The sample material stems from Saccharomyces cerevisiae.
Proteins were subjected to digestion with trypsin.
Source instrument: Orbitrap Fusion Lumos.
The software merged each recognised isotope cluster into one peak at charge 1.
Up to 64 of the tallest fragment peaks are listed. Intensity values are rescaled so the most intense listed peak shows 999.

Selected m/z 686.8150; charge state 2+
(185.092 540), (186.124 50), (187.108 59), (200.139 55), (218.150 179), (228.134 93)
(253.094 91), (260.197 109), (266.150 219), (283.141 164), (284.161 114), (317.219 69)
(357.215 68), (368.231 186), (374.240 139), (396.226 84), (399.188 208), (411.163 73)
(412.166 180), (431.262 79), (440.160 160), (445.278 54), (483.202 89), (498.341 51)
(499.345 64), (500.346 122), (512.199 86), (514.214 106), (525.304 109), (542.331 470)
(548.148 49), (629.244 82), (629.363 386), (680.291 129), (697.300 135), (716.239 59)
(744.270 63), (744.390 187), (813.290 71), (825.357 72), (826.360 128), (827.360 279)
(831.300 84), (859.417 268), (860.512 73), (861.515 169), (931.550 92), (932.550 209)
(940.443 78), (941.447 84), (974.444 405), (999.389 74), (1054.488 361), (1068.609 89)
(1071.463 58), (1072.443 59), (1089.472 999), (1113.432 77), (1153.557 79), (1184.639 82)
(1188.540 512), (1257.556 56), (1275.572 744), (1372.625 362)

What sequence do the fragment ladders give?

Taking the precursor at m/z 686.8150 with its charge of 2+, we get a neutral mass of 1371.615 Da.

From the C-terminus, the y series, with water plus one proton (19.018) as its origin:
y2 260.197: +241.179 = a gap (could be K + L/I, in either order)
y3 374.240: +114.043 = N
y4 445.278: +71.038 = A
y5 542.331: +97.053 = P
y6 629.363: +87.032 = S
y7 744.390: +115.027 = D
y8 859.417: +115.027 = D
y9 974.444: +115.027 = D
y10 1089.472: +115.028 = D
y11 1188.540: +99.068 = V
y12 1275.572: +87.032 = S
Taking the last y ion from MH+ leaves 97.05 = P

With a proton (1.007) as the starting point, the b ladder from the N-terminus reads:
b2 185.092: +184.085 = a gap (could be P + S, in either order)
b3 284.161: +99.069 = V
b4 399.188: +115.027 = D
b5 514.214: +115.026 = D
b6 629.244: +115.030 = D
b7 744.270: +115.026 = D
b8 831.300: +87.030 = S
b10 999.389: +168.089 = a gap (could be A + P, in either order)
b11 1113.432: +114.043 = N
From the end of the b ladder to the whole peptide (MH+, less water): 241.18 = a gap (could be K + L/I, in either order)

Sequence with mass gaps: PSVDDDDSPAN[241.179].

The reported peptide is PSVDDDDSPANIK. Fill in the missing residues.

241.179 = IK (calculated 241.179)
The whole peptide comes to 1371.615 Da, against 1371.615 measured.

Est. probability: 99%
Peaks accounted for: y2+ 260.197, y3+ 374.240, y4+ 445.278, y5+ 542.331, y6+ 629.363, y7+ 744.390, y8+ 859.417, y9+ 974.444, y10+ 1089.472, y11+ 1188.540, y12+ 1275.572, b2+ 185.092, b3+ 284.161, b4+ 399.188, b5+ 514.214, b6+ 629.244, b7+ 744.270, b8+ 831.300, b10+ 999.389, b11+ 1113.432, y3-NH3+ 357.215, y5-NH3+ 525.304, y10-H2O+ 1071.463, y10-NH3+ 1072.443, y12-H2O+ 1257.556, b3-H2O+ 266.150, b8-H2O+ 813.290, prec+ 1372.625, internal-SV 187.108, internal-NI-CO 200.139, internal-NI 228.134, internal-PAN 283.141, internal-PANI 396.226